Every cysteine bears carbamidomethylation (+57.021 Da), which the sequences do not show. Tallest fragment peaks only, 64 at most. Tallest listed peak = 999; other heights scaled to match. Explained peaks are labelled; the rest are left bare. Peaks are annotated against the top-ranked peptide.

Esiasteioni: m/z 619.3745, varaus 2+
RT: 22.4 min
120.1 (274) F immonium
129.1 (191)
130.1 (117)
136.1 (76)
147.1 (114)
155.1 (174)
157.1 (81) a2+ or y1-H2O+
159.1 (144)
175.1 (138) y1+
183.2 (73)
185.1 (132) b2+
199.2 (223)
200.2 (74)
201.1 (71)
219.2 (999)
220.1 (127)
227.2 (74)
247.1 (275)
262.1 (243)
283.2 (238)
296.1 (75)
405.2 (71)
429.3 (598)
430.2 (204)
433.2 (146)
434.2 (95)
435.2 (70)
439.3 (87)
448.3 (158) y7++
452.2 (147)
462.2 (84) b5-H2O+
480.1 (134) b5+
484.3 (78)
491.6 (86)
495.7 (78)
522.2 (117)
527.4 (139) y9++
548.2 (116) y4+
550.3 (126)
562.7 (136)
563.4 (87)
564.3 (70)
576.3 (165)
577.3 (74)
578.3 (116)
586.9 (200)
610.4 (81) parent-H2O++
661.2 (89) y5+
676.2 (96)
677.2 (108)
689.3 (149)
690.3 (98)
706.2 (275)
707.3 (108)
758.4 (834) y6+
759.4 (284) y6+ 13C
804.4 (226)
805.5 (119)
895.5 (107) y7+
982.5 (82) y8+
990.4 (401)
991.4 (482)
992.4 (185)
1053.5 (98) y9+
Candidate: LAASHPLLFLR
Reliability: 99%
Intensity explained: 25%; Backbone bonds with an ion: 7 of 10; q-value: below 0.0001; Source protein: Integrator complex subunit 1 (IntS1, Q9W1C5); Residues: 1691-1701; Species: Drosophila melanogaster; Measured neutral mass: 1236.734 Da; Residues the ladder does not order: L1-A2, L8-L10

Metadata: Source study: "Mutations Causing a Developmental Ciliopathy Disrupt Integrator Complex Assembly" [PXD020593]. Species listed for the study: Drosophila melanogaster and Homo sapiens. Sample details: strain: S2. Digestion protease: trypsin. MS used: Orbitrap Fusion. MS2 resolution: low (0.5 m/z tolerance).